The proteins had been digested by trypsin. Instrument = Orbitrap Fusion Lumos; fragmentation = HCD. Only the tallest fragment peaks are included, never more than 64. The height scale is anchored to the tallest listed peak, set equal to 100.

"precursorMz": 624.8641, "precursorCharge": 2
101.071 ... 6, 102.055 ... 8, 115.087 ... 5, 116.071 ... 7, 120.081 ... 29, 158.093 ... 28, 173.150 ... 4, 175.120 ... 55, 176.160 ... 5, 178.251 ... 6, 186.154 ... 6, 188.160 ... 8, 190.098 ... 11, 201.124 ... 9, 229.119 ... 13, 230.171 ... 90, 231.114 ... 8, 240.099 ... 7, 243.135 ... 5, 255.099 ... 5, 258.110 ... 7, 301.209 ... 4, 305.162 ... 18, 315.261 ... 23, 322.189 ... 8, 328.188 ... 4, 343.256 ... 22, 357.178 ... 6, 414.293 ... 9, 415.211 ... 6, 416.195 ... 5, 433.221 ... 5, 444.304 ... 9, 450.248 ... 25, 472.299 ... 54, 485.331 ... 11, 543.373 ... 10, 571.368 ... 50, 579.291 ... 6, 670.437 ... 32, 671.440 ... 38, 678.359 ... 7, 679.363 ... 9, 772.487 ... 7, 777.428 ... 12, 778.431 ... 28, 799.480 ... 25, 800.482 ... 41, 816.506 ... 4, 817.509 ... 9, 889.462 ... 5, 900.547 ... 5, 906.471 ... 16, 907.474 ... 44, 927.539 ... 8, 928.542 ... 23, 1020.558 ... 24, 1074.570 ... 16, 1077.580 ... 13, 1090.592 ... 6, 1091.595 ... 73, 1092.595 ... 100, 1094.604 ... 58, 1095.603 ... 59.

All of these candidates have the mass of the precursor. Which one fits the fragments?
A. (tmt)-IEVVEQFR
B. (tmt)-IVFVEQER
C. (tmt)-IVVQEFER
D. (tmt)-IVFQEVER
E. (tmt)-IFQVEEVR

Option A, (tmt)-IEVVEQFR.

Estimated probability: 99%
Ions assigned:
101.071 → imm Q
102.055 → imm E
120.081 → imm F
158.093 → y1-NH3
175.120 → y1
230.171 → intact tag
305.162 → y2-NH3
315.261 → a1
322.189 → y2
328.188 → int EVV
343.256 → b1
357.178 → int VEQ
433.221 → y3-NH3
444.304 → a2
450.248 → y3
472.299 → b2
543.373 → a3
571.368 → b3
579.291 → y4
670.437 → b4
678.359 → y5
777.428 → y6
799.480 → b5
906.471 → y7
927.539 → b6